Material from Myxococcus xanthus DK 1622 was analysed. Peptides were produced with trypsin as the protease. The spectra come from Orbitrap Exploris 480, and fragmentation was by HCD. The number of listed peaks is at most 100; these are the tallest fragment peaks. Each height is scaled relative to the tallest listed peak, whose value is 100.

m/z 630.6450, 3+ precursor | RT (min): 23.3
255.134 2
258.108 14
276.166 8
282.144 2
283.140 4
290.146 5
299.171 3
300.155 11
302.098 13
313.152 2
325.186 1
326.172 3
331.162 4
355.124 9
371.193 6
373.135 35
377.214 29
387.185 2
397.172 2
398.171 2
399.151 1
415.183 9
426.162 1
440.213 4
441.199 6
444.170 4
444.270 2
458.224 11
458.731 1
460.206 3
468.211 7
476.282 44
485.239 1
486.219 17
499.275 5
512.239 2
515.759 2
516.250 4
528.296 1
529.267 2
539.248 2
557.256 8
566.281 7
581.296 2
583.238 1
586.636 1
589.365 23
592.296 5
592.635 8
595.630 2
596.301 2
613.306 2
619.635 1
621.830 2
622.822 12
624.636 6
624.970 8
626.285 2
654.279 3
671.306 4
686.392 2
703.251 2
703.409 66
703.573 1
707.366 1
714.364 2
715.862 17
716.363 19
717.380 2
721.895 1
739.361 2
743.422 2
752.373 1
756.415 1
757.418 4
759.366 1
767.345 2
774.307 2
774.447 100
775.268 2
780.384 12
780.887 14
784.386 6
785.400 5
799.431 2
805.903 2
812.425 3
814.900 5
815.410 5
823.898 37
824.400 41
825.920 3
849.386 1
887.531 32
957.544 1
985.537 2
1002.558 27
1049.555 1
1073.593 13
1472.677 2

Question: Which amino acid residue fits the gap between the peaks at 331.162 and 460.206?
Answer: A gap of 129.044 fits glutamate (E), residue mass 129.043.

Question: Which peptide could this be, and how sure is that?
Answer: DKSEWLTNFPRPEDR
Posterior probability: 99%

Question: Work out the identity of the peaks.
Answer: {"824.400": "y13 2+ isotope", "823.898": "y13 2+", "716.363": "y11 2+ isotope", "715.862": "y11 2+", "780.887": "y12 2+ isotope", "622.822": "y10 2+", "780.384": "y12 2+", "624.970": "precursor-NH3 3+", "592.635": "y14 3+ isotope", "566.281": "y9 2+", "624.636": "precursor-H2O 3+", "290.146": "y2", "592.296": "y14 3+", "814.900": "y13-H2O 2+", "331.162": "b3", "460.206": "b4", "313.152": "b3-H2O", "515.759": "y8 2+", "458.731": "y7 2+", "752.373": "y6-NH3", "759.366": "b6"}
Looks chimeric with: ADADLANIVTTR (2+, m/z 630.33): b3 258.108, y2 276.166, b4 373.135, y3 377.214, y4 476.282, b5 486.219, b6 557.256, y5 589.365, y6 703.409, y7 774.447, b8 784.386, y8 887.531, y9 1002.558, y10 1073.593